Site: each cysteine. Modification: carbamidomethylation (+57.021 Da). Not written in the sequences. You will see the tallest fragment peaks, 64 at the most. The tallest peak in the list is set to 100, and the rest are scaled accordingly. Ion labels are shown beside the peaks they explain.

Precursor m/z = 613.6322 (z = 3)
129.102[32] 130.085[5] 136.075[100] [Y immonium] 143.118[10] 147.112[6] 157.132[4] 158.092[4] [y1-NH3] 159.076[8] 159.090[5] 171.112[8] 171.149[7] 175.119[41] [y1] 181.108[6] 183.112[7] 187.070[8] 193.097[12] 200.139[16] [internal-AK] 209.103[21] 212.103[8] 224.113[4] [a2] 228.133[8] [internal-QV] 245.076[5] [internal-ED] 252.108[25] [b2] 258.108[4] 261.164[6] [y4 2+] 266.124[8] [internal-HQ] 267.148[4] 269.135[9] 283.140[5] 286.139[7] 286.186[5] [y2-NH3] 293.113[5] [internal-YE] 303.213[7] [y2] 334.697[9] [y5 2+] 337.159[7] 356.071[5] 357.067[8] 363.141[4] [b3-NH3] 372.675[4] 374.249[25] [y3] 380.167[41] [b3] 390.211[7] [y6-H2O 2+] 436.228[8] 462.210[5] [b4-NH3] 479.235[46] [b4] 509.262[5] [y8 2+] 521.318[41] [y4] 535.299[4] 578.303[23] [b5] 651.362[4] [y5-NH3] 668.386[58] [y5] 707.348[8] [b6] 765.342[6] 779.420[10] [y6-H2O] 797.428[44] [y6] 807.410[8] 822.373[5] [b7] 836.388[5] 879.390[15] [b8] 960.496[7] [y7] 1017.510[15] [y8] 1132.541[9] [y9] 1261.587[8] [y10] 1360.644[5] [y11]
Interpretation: [Carbamyl]-AHQVVEDGYEFFAKR, 99%
Mods: carbamylation on the N-terminus
Precursor error: +0.0 ppm
Share of listed intensity explained: 73%
Measured neutral mass: 1837.875 Da

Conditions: In terms of species, the sample is from Homo sapiens. The sample: material: lung tissue; clinical group: adjacent non-tumor lung; method: label-free LC-MS/MS, Q Exactive, basic reversed-phase fractionation; fraction: bRPLC fraction 11. Proteolysis was carried out with trypsin. How were the ions fragmented? By HCD.